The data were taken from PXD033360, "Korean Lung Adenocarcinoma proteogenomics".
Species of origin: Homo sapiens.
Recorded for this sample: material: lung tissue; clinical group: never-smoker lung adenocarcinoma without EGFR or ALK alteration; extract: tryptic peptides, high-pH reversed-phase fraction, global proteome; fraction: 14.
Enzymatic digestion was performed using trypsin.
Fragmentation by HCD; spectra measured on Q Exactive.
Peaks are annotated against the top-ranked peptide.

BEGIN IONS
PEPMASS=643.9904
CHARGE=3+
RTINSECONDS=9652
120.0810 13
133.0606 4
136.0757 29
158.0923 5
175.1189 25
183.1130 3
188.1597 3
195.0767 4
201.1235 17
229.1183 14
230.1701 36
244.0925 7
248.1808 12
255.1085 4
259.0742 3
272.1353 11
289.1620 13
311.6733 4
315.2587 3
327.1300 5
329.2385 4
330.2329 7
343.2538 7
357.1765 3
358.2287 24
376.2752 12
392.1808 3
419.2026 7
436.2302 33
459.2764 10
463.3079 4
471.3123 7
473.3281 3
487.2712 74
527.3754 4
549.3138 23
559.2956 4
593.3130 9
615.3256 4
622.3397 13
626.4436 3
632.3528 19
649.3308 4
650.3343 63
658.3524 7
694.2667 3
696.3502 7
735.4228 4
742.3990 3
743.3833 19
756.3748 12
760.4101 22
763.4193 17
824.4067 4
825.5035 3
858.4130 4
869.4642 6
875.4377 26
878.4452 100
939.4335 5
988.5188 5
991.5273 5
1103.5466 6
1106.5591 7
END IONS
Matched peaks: 120.0810 -> immonium F, 136.0757 -> immonium Y, 158.0923 -> y1-17, 175.1189 -> y1, 201.1235 -> internal LD-28, 229.1183 -> internal LD, 230.1701 -> whole tag, 244.0925 -> internal DQ, 272.1353 -> y2-17, 289.1620 -> y2, 330.2329 -> a1, 357.1765 -> internal IDQ, 358.2287 -> b1, 392.1808 -> internal YLD, 419.2026 -> y3-17, 436.2302 -> y3, 459.2764 -> a2, 487.2712 -> b2, 549.3138 -> y4, 622.3397 -> a3, 632.3528 -> y5-64, 650.3343 -> b3, 696.3502 -> y5, 735.4228 -> a4, 760.4101 -> y6-64, 763.4193 -> b4, 824.4067 -> y6, 875.4377 -> y7-64, 878.4452 -> b5, 939.4335 -> y7, 988.5188 -> y8-64, 991.5273 -> b6, 1103.5466 -> y9-64, 1106.5591 -> b7
Shortlist: {"[TMT6plex]-QEYLDIDQM[Oxidation]IFNR": 0.99}
PTMs: a TMT 6/10/11-plex tag on the N-terminus and oxidation on M9; Error: -0.6 ppm; Explained intensity: 80%; Bonds covered: 12 of 12; Source protein: Amine oxidase [copper-containing] 3 (AOC3, Q16853); Location: 174-186; Species: Homo sapiens; Termini: one end was not made by the enzyme